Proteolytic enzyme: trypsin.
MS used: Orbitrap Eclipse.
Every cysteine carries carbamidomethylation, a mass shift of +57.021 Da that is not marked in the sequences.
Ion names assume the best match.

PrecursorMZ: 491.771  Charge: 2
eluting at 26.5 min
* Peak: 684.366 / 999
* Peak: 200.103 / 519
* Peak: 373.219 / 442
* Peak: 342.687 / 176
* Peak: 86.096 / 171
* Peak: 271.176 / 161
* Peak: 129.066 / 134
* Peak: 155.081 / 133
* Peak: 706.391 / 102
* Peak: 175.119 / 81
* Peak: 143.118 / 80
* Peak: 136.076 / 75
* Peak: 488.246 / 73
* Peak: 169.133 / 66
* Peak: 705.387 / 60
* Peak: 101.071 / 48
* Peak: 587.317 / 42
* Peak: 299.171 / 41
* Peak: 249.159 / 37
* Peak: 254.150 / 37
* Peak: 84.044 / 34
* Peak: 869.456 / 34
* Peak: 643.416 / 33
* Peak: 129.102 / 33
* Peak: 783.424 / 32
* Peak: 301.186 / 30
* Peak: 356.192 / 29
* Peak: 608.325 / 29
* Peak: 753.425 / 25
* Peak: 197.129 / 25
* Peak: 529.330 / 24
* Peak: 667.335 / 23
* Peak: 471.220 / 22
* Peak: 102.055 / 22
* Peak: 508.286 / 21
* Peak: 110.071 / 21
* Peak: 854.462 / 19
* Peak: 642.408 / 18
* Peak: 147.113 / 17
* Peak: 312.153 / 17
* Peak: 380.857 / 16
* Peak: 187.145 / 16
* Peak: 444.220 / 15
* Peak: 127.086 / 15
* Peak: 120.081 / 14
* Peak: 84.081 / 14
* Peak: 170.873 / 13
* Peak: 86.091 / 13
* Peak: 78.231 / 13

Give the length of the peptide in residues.
Peptide length = 10 residues.

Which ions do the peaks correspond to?
a2 (101.071) | b2 (129.066) | int(VP-CO) (169.133) | y1 (175.119) | int(VP) (197.129) | b3 (200.103) | a4 (271.176) | b4 (299.171) | int(PVD) (312.153) | y6 2+ (342.687) | y3-NH3 (356.192) | y3 (373.219) | y4-NH3 (471.220) | y4 (488.246) | y5 (587.317) | y6-NH3 (667.335) | y6 (684.366)

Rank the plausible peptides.
GAAVPVDPTR
Confidence: 99%
Other contenders: -